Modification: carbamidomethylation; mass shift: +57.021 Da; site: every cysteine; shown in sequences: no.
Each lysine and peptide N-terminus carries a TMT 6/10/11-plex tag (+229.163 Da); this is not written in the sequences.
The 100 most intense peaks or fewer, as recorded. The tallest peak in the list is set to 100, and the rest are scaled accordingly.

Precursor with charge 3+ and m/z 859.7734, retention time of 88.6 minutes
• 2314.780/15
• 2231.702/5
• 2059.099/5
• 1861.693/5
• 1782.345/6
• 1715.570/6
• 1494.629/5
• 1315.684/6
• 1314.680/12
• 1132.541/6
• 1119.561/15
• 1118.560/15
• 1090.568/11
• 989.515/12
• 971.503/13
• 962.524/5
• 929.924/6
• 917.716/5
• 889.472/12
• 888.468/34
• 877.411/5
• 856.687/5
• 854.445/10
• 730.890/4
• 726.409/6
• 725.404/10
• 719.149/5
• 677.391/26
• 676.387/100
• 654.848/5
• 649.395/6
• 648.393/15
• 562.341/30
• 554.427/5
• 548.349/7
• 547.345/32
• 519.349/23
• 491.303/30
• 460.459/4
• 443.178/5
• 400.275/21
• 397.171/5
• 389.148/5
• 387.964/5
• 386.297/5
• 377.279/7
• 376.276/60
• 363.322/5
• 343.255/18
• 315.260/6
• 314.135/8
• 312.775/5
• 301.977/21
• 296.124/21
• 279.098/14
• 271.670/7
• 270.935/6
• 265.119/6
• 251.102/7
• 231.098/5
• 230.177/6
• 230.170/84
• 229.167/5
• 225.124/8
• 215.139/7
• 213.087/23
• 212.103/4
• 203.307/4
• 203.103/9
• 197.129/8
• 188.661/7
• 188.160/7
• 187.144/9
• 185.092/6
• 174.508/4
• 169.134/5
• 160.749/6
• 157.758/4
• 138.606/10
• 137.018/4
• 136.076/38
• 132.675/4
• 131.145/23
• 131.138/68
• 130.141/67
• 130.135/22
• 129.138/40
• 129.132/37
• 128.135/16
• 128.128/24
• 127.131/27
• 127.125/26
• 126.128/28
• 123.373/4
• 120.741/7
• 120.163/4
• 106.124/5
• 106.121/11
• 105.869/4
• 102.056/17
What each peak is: 376.276 -> y1+ +K, 491.303 -> y2+ +D, 562.341 -> y3+ +A, 725.404 -> y4+ +Y, 854.445 -> y5+ +E, 1132.541 -> y7+ +YD, 343.255 -> b1+ +L, 400.275 -> b2+ +G, 547.345 -> b3+ +F, 676.387 -> b4+ +E, 888.468 -> b6+ +PD, 989.515 -> b7+ +T, 1118.560 -> b8+ +E, 971.503 -> b7-H2O+, 1314.680 -> b10-H2O+, 315.260 -> a1+, 519.349 -> a3+, 648.393 -> a4+, 1090.568 -> a8+, 185.092 -> internal PD-CO, 187.144 -> internal LT-CO, 197.129 -> internal LT-H2O, 203.103 -> internal TE-CO, 213.087 -> internal PD, 215.139 -> internal LT, 231.098 -> internal TE, 251.102 -> internal YD-CO, 279.098 -> internal YD, 296.124 -> internal PDT-H2O, 314.135 -> internal PDT, 443.178 -> internal EPDT, 102.056 -> imm(E), 136.076 -> imm(Y), 230.170 -> intact tag, 126.128 -> reporter, 127.125 -> reporter, 127.131 -> reporter, 128.128 -> reporter, 128.135 -> reporter, 129.132 -> reporter, 129.138 -> reporter, 130.135 -> reporter, 130.141 -> reporter, 131.138 -> reporter, 131.145 -> reporter, 377.279 -> y1+ M+1, 548.349 -> b3+ M+1, 649.395 -> a4+ M+1, 677.391 -> b4+ M+1, 726.409 -> y4+ M+1, 889.472 -> b6+ M+1, 1119.561 -> b8+ M+1, 1315.684 -> b10-H2O+ M+1
Candidates, best first:
* LGFEPDTELTIYDEYADK, probability 99%
Mods: only the fixed ones; Chemical formula: C112[13C]8H179N21[15N]2O39; Calculated mass: 2576.2940 Da; Error: +1.7 ppm; Intensity explained: 81%; Bonds covered: 13 of 17; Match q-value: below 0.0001; From protein: Ubiquitin carboxyl-terminal hydrolase 7 (Usp7, Q9VYQ8); Protein's organism: Drosophila melanogaster; Measured neutral mass: 2576.298 Da; Residues whose order the peaks leave open: P5-D6, L9-I11, Y12-D13

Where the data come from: Derived from Drosophila melanogaster. Recorded for this sample: material: whole embryos; time: 3-5 h after egg laying (post-MZT); extract: iPOND streptavidin pull-down of EdU-labelled nascent chromatin; multiplexed conditions: EdU pulse and thymidine chase replicates. The peptides come from proteins digested with trypsin. MS/MS fragmentation: HCD.